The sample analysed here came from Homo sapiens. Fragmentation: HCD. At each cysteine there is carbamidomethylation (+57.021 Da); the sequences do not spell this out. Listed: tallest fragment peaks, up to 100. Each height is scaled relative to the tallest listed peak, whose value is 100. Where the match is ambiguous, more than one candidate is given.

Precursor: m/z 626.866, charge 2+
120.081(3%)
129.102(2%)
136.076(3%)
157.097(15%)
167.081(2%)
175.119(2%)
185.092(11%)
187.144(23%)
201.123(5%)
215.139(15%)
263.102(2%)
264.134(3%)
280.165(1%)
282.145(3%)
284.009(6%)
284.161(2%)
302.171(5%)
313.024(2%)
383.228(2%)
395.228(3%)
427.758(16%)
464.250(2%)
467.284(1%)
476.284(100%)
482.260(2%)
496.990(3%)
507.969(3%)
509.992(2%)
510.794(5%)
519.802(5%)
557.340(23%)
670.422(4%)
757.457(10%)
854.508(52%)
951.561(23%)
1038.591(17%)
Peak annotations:
m/z 175.119: y1+
m/z 557.340: y5+
m/z 670.422: y6+
m/z 757.457: y7+
m/z 854.508: y8+
m/z 427.758: y8++
m/z 951.561: y9+
m/z 476.284: y9++
m/z 1038.591: y10+
m/z 519.802: y10++
m/z 215.139: b2+
m/z 302.171: b3+
m/z 467.284: y9-H2O++
m/z 510.794: y10-H2O++
m/z 284.161: b3-H2O+
m/z 187.144: a2+
m/z 157.097: SP-CO internal
m/z 167.081: SP-H2O internal
m/z 185.092: SP internal
m/z 201.123: LS internal
m/z 264.134: SPP-H2O internal
m/z 282.145: SPP internal
m/z 383.228: PTLA internal
m/z 395.228: LSPP internal
Rank 1: TLSPPSLPTLAR
Estimated confidence: 99%
Modifications: none
Backbone bonds with an ion: 7 of 11
From protein: Circadian-associated transcriptional repressor (CIART, Q8N365)
Location: 349-360
Taxon: Homo sapiens